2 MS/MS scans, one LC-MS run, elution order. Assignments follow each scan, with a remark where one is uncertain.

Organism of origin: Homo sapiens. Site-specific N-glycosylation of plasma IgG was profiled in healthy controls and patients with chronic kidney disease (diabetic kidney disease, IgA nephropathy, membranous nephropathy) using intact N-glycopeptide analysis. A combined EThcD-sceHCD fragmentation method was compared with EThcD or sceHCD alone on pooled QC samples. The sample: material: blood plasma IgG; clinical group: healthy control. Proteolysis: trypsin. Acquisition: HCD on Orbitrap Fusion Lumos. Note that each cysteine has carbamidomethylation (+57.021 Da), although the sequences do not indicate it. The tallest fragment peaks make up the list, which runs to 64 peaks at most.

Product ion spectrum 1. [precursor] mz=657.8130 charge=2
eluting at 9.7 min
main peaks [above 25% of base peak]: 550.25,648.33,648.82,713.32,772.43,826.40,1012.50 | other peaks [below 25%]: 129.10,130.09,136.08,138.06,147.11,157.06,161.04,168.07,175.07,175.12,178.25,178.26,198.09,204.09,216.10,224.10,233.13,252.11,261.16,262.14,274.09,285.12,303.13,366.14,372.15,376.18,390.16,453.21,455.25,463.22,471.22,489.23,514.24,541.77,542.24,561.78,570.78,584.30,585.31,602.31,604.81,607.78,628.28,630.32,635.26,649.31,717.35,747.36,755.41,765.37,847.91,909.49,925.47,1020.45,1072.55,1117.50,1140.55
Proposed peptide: SSQSVLYSSNN(deam)K - about even; SSQSVLYSSN(deam)NK - less likely
Peak annotations (best match):
129.10: y1-H2O
130.09: y1-NH3
136.08: immonium Y
147.11: y1
157.06: b2-H2O
175.07: b2
198.09: int. SQ-H2O
216.10: int. SQ
262.14: y2
285.12: b3-H2O
303.13: b3
372.15: b4-H2O
376.18: y3
390.16: b4
463.22: y4
471.22: b5-H2O
489.23: b5
550.25: y5
561.78: y10-H2O++
570.78: y10++
584.30: b6-H2O
602.31: b6
713.32: y6
747.36: b7-H2O
765.37: b7
826.40: y7
925.47: y8
1012.50: y9
1140.55: y10

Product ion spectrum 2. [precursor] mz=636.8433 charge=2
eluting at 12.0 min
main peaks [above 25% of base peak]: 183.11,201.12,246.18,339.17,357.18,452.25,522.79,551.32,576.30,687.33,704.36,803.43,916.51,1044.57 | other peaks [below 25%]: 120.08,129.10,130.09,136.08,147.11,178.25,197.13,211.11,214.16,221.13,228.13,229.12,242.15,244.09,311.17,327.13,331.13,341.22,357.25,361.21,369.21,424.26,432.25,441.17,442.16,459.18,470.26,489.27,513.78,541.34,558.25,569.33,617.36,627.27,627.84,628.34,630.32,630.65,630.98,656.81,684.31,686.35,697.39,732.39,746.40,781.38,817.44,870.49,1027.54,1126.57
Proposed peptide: Q(deam)VQVEGLSGNIK - about even
Peak annotations:
129.10: y1-H2O
130.09: y1-NH3
147.11: y1
201.12: a2
211.11: b2-H2O
229.12: b2
339.17: b3-H2O
357.18: b3
513.78: y10-H2O++
522.79: y10++
627.84: precursor-H2O++
628.34: precursor-NH3++
817.44: y8
916.51: y9
1027.54: y10-NH3
1044.57: y10
1126.57: b11